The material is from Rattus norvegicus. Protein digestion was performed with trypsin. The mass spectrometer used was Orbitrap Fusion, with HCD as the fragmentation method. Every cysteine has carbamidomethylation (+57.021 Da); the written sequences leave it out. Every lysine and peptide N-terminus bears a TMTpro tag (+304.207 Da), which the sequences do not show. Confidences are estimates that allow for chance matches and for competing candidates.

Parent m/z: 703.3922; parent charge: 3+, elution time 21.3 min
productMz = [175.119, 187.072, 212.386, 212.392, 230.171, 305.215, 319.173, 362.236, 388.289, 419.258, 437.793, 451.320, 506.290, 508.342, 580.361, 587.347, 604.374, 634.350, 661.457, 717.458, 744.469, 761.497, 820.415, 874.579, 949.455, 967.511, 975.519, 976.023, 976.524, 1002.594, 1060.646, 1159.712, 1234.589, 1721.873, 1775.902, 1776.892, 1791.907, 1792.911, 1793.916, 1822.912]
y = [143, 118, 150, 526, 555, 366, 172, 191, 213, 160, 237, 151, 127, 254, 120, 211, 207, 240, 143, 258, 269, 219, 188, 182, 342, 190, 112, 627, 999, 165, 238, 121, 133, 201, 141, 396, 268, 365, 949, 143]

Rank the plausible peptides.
{"GGSQGEEVGELPRGK": "very high, 99%"}

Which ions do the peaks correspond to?
ion	m/z
y1	451.320
y2	508.342
y4	761.497
y5	874.579
y5++	437.793
y7	1060.646
y8	1159.712
y8++	580.361
b1	362.236
b2	419.258
b3	506.290
b4	634.350
b6	820.415
b7	949.455
b10	1234.589
y4-NH3	744.469
tag ion	305.215

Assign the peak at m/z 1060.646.
Ion y7 is the peak at m/z 1060.646: the last 7 residues (GELPRGK), charge 1+.

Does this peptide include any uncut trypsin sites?
Cleavage did not occur after R13; the total is 1.

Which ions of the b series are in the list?
b1, b2, b3, b4, b6, b7 and b10.